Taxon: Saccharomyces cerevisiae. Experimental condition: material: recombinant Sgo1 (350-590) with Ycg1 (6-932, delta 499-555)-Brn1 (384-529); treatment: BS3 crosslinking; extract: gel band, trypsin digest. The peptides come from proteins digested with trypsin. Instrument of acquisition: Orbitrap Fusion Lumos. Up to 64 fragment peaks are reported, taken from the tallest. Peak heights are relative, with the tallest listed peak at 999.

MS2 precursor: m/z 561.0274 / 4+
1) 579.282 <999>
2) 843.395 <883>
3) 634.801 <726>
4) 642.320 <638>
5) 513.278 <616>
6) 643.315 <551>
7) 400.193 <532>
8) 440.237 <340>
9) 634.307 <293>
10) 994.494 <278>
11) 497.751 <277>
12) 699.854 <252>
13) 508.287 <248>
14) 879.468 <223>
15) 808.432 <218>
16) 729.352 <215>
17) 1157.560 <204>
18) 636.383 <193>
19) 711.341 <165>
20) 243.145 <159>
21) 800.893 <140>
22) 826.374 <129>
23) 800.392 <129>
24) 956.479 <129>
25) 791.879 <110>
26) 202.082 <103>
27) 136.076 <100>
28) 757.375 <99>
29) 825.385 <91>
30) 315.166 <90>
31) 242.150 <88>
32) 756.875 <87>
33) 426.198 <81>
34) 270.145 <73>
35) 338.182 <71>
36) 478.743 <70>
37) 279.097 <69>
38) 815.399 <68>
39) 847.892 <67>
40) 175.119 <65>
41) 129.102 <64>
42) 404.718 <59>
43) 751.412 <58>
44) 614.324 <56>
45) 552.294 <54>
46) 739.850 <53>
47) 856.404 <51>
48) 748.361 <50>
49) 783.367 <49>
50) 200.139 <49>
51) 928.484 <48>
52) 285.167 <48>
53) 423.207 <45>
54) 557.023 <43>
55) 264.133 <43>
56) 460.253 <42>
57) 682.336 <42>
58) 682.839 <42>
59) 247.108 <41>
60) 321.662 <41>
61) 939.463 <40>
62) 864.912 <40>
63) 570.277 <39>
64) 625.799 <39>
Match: NLSVEDAARLAHEDPDYGLR 0.90
Molecular formula: C95H149N29O34 | Theoretical neutral mass: 2240.0822 Da | Intensity explained: 25% | Bonds covered: 5 of 19 | From protein: Catalase (CAT, P00432) | Location: 244-263 | Protein's organism: Bos taurus | Stretches of unproven order: N1-S3, V4-A7, A8-R9, L10-D16, Y17-L19
What each peak is: {"175.119": "y1", "508.287": "y4", "643.315": "y11 2+", "756.875": "y13 2+", "315.166": "b3", "956.479": "b9", "478.743": "b9 2+", "634.307": "y11-H2O 2+", "634.801": "y11-NH3 2+", "748.361": "y13-NH3 2+", "800.893": "b15-H2O 2+", "200.139": "a2", "928.484": "a9", "136.076": "immonium Y", "757.375": "y13 2+ isotope"}